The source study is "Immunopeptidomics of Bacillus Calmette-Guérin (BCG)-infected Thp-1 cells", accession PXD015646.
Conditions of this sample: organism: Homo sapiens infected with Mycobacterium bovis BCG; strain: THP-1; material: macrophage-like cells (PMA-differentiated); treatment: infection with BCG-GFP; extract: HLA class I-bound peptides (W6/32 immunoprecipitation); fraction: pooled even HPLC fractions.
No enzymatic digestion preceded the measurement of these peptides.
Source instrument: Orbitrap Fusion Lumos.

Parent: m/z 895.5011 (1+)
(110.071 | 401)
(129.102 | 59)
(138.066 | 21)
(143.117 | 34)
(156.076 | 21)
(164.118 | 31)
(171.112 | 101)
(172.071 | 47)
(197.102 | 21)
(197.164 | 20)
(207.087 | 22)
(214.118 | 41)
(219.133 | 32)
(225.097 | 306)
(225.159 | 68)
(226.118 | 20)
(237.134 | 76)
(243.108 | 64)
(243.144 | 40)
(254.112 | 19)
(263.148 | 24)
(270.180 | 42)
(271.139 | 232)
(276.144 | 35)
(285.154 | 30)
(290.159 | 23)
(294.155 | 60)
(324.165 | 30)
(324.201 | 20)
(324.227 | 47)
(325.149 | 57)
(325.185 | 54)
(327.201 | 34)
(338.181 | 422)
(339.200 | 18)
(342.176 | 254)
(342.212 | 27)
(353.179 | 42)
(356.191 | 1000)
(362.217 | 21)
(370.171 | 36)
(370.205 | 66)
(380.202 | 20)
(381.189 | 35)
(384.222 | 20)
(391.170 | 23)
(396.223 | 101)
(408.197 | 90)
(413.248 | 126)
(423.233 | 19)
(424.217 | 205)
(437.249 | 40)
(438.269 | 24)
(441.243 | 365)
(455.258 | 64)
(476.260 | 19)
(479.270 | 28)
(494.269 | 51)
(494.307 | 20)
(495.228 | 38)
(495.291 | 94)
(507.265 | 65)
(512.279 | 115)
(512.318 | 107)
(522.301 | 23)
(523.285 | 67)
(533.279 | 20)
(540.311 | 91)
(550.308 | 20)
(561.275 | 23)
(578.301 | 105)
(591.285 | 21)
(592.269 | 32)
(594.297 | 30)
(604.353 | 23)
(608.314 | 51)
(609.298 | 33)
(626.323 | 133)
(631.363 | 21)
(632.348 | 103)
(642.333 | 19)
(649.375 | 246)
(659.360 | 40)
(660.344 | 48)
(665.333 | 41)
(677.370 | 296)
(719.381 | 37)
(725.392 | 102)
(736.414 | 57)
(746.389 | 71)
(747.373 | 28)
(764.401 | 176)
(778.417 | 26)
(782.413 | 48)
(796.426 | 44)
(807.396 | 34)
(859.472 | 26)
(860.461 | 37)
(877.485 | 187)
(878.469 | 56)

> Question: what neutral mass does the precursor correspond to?
894.494 Da, the result of (m/z minus 1.00728) times 1.

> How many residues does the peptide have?
It contains 9 residues.

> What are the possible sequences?
VAVNGVHSL
Confidence in the match: very strong, 99%

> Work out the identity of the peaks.
219.133 is y2 | 356.191 is y3 | 455.258 is y4 | 512.279 is y5 | 626.323 is y6 | 725.392 is y7 | 796.426 is y8 | 171.112 is b2 | 270.180 is b3 | 384.222 is b4 | 441.243 is b5 | 540.311 is b6 | 677.370 is b7 | 764.401 is b8 | 338.181 is y3-H2O | 437.249 is y4-H2O | 494.269 is y5-H2O | 608.314 is y6-H2O | 609.298 is y6-NH3 | 778.417 is y8-H2O | 423.233 is b5-H2O | 424.217 is b5-NH3 | 522.301 is b6-H2O | 523.285 is b6-NH3 | 659.360 is b7-H2O | 660.344 is b7-NH3 | 746.389 is b8-H2O | 747.373 is b8-NH3 | 143.117 is a2 | 413.248 is a5 | 512.318 is a6 | 649.375 is a7 | 877.485 is parent-H2O | 878.469 is parent-NH3 | 172.071 is int(NG) | 197.102 is int(HS-CO) | 207.087 is int(HS-H2O) | 214.118 is int(VN) | 225.097 is int(HS) | 237.134 is int(VH) | 271.139 is int(VNG) | 285.154 is int(AVN) | 294.155 is int(GVH) | 324.165 is int(VHS) | 342.176 is int(AVNG) | 370.205 is int(VNGV) | 381.189 is int(GVHS) | 408.197 is int(NGVH) | 110.071 is H immonium

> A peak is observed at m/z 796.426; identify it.
At m/z 796.426: y8, corresponding to the last 8 residues (AVNGVHSL), charge 1+.